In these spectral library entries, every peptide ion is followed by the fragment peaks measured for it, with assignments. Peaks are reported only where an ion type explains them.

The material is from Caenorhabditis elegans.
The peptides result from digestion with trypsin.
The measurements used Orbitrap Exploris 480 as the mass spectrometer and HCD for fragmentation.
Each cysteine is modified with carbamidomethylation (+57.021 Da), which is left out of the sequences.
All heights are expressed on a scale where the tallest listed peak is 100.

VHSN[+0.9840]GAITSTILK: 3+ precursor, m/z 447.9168
| 129.102 | 29 | [y1-H2O]
| 130.086 | 11 | [y1-NH3]
| 147.112 | 30 | [y1]
| 237.133 | 41 | [b2]
| 260.197 | 28 | [y2]
| 474.328 | 19 | [y4]
| 539.253 | 16 | [a6]
| 549.238 | 22 | [b6-H2O]
| 561.352 | 31 | [y5]
| 567.249 | 100 | [b6]
| 662.407 | 73 | [y6]
| 680.334 | 14 | [b7]
Conf.: 95%